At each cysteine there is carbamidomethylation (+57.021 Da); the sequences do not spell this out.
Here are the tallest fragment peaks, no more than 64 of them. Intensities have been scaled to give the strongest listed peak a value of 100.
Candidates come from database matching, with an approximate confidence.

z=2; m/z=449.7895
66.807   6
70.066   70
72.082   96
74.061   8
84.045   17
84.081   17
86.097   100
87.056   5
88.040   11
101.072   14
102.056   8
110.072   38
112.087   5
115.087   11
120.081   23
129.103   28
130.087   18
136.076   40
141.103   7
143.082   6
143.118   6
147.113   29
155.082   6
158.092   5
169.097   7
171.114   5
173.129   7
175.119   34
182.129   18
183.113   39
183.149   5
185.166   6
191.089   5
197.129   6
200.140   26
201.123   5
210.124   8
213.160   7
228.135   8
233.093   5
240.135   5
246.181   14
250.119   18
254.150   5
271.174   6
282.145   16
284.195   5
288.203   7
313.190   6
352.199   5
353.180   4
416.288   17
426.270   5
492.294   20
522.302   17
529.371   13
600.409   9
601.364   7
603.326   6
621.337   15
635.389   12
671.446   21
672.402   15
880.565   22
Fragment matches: 72.082 immonium V; 84.045 immonium Q-NH3; 84.081 immonium K-NH3; 86.097 immonium L/I; 101.072 a1; 115.087 int AA-CO; 129.103 y1-H2O; 130.087 y1-NH3; 143.082 int AA; 143.118 int VA-CO; 147.113 y1; 171.114 int VA; 185.166 int LV-CO; 200.140 a2; 210.124 b2-H2O; 213.160 int LV; 228.135 b2; 246.181 y2; 271.174 a3; 282.145 b3-NH3; 284.195 int LGL; 313.190 int AALG; 352.199 b4-H2O; 353.180 b4-NH3; 416.288 y4; 522.302 b6-H2O; 529.371 y5; 600.409 y6; 635.389 b7-H2O; 671.446 y7
Peptide matches:
1. QVAALGLVK - 99%
Modifications: none | Error: -0.3 ppm | Bonds covered: 6 of 8 | Observed mass: 897.564 Da

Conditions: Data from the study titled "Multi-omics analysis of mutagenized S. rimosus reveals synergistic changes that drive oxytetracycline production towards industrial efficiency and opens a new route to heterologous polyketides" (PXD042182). This one is from Streptomyces rimosus subsp. rimosus. Experimental condition: material: cells. Protein cleavage by trypsin. Instrument | Q Exactive HF. Note that fragments of known charge are reported as if singly charged.